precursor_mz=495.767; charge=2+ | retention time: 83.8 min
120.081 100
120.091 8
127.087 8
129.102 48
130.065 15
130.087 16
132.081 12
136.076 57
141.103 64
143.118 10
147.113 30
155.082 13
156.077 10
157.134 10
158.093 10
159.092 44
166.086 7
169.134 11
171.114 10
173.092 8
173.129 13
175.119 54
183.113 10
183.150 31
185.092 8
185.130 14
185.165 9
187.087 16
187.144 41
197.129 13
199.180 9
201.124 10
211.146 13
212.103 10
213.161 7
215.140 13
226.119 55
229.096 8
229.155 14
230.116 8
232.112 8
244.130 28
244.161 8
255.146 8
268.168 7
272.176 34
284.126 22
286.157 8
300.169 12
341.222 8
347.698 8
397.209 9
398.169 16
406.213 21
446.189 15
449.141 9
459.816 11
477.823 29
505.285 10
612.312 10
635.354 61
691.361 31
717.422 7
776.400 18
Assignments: 129.102 [y1-H2O], 130.087 [y1-NH3], 147.113 [y1], 159.092 [imm(W)], 229.155 [y2-NH3], 272.176 [a2], 300.169 [b2], 406.213 [y3], 505.285 [y4], 691.361 [y5]
Leading candidate: LWWVC(cam)VK
Conf.: 90%
Could also be: none
Modified residues: carbamidomethylation on C5
Elemental formula: C49H71N11O9S
Calculated mass: 989.5157 Da
Bond coverage: 4 of 6
Stretches of unproven order: L1-W2, C5-V6

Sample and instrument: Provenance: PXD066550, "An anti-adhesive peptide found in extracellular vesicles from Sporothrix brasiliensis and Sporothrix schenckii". Taxon: Sporothrix sp. Peptides were generated by digestion with trypsin. Spectra were recorded on Orbitrap Exploris 480 using HCD fragmentation.